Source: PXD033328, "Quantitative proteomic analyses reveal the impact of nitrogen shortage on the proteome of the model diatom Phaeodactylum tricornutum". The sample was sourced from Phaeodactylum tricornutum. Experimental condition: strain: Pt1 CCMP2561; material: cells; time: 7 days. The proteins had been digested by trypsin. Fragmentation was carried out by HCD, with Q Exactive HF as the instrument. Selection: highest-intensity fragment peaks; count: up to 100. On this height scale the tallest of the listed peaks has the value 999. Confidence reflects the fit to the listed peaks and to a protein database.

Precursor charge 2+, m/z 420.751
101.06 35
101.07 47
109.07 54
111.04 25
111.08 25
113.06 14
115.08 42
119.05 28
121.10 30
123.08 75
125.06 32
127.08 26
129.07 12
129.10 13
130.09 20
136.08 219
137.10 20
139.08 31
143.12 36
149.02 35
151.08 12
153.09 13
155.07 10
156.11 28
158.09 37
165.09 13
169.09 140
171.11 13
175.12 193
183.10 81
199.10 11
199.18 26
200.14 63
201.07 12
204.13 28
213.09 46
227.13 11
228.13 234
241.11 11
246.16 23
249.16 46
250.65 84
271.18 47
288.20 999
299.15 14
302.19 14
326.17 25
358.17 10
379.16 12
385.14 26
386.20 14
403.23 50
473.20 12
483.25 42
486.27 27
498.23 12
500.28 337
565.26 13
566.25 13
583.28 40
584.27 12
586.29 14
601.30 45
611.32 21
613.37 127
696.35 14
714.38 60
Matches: {"GGILPDIR": "99%"}
Elemental formula: C37H65N11O11
Calculated mass: 839.4865 Da
Intensity explained: 59%
Bonds covered: 5 of 7
Taxon: Phaeodactylum tricornutum
Precursor neutral mass: 839.487 Da
Order not fixed by the main ion series: G1-I3
Fragment annotation:
- int. GI-CO, 143.12
- y1-NH3, 158.09
- int. GI, 171.11
- y1, 175.12
- a3, 200.14
- int. PD, 213.09
- b3, 228.13
- y4^2, 250.65
- y2-NH3, 271.18
- y2, 288.20
- int. LPD, 326.17
- y3-NH3, 386.20
- y3, 403.23
- y4-NH3, 483.25
- y4, 500.28
- y5, 613.37